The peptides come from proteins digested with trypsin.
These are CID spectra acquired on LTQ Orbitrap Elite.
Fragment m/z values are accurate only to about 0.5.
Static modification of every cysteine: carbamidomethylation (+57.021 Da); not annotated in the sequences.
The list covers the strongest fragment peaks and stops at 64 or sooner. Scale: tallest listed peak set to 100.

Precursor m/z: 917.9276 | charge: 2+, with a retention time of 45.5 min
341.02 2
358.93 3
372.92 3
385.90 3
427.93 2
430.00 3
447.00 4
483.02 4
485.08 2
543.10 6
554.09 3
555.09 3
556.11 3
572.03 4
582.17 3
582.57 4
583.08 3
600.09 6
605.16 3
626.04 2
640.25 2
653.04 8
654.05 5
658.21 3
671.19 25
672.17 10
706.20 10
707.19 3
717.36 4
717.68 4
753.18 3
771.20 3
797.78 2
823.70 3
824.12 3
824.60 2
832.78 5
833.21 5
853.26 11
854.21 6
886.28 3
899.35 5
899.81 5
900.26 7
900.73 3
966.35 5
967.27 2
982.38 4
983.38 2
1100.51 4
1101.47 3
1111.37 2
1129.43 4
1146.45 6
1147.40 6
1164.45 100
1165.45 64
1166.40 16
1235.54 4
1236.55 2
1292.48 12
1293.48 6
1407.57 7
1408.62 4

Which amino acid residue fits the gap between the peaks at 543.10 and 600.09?
The residue matching the gap of 56.99 is glycine (G), residue mass 57.02.

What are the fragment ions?
y(4): 447.00
y(6): 605.16
y(7): 706.20
y(8): 853.26
y(9): 966.35
y(11): 1164.45
y(12): 1235.54
y(13): 1292.48
y(14): 1407.57
y(17)^2: 832.78
b(6): 543.10
b(7): 600.09
b(8): 671.19
b(11): 982.38
b(12): 1129.43
y(4)-17: 430.00
y(11)-18: 1146.45
y(11)-17: 1147.40
b(7)-18: 582.17
b(8)-18: 653.04
b(12)-18: 1111.37
b(8) 13C: 672.17
y(7) 13C: 707.19
y(8) 13C: 854.21
y(9) 13C: 967.27
b(11) 13C: 983.38
y(11) 13C: 1165.45
y(12) 13C: 1236.55
y(13) 13C: 1293.48
y(14) 13C: 1408.62

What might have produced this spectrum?
AVADADGAPTLM[+15.9949]TGTGQDK - 0.99

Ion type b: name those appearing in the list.
b6, b7, b8, b11 and b12.